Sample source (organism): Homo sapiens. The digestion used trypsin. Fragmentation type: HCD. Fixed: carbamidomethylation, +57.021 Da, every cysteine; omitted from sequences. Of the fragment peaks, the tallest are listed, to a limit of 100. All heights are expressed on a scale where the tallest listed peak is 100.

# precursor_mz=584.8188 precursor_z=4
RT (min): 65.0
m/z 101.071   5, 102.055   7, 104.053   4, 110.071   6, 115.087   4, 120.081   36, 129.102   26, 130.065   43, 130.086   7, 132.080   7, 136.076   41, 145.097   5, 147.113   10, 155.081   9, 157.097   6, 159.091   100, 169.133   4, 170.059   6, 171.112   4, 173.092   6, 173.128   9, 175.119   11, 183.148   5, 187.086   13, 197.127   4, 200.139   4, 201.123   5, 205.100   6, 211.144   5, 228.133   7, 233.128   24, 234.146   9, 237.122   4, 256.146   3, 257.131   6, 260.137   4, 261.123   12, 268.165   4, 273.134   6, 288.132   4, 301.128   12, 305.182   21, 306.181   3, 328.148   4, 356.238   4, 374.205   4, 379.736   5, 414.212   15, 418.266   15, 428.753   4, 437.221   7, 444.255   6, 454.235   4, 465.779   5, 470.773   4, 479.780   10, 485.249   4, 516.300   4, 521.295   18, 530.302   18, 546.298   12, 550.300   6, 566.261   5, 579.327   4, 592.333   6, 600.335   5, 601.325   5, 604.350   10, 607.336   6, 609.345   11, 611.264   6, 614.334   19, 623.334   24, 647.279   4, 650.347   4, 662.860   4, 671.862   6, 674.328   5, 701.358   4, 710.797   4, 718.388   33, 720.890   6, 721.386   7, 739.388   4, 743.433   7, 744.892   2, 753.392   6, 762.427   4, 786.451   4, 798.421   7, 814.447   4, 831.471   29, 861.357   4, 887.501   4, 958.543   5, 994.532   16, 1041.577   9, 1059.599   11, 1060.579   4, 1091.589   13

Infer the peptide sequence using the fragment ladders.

Precursor: m/z 584.8188; charge: 4+; neutral mass: 2335.246 Da.

Stepping through the y ions from the C-terminus, beginning from water plus a proton (19.018):
y1 147.113: +128.095 = K
y2 234.146: +87.033 = S
y3 305.182: +71.036 = A
y4 418.266: +113.084 = L/I
y5 604.350: +186.084 = W
y6 718.388: +114.038 = N
y7 831.471: +113.083 = L/I
y8 994.532: +163.061 = Y
y9 1091.589: +97.057 = P
Difference between MH+ and the last y ion: 1244.66 = residues left unassigned

b series, reading in from the N-terminus, initial value a proton (1.007):
b2 200.139: +199.132 = a gap that may be A + K (this step gives no order)
b3 356.238: +156.099 = R
b 786.451: +430.213 = residues left unassigned
b 887.501: +101.050 = T
b 958.543: +71.042 = A
b 1059.599: +101.056 = T

From b 1059.599, y 1091.589 and the neutral mass: 186.07 = W

Putting the steps together: [gap 199.132]R[gap 430.213]TATWPYLNWLASK. This is not a full sequence. I and L are not distinguished.

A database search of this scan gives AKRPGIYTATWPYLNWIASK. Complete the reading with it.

199.132 Da is AK, whose residues add up to 199.132.
430.213 Da is PGIY, whose residues add up to 430.222.
Peptide mass: 2335.248 Da (calculated).

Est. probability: 0.99
Explained peaks: 129.102 -> y1-H2O; 130.086 -> y1-NH3; 136.076 -> immonium Y; 145.097 -> internal TA-CO; 147.113 -> y1; 155.081 -> internal PG; 159.091 -> immonium W; 171.112 -> internal GI; 173.092 -> internal TA; 200.139 -> b2; 201.123 -> y4-NH3^2; 228.133 -> internal LN; 233.128 -> internal PY-CO; 234.146 -> y2; 260.137 -> internal TW-CO; 261.123 -> internal PY; 268.165 -> internal PGI; 273.134 -> internal NW-CO; 288.132 -> internal TW; 301.128 -> internal NW; 305.182 -> y3; 356.238 -> b3; 374.205 -> internal PYL; 414.212 -> internal LNW; 418.266 -> y4; 444.255 -> b8^2; 470.773 -> b9-H2O^2; 479.780 -> b9^2; 485.249 -> internal NWIA; 521.295 -> b10-H2O^2; 530.302 -> b10^2; 546.298 -> y9^2; 604.350 -> y5; 614.334 -> b11-H2O^2; 623.334 -> b11^2; 662.860 -> b12-H2O^2; 671.862 -> b12^2; 674.328 -> internal PYLNW; 701.358 -> y6-NH3; 718.388 -> y6; 744.892 -> b13-NH3^2; 753.392 -> b13^2; 786.451 -> b7; 814.447 -> y7-NH3; 831.471 -> y7; 887.501 -> b8; 958.543 -> b9; 994.532 -> y8; 1041.577 -> b10-H2O; 1059.599 -> b10; 1091.589 -> y9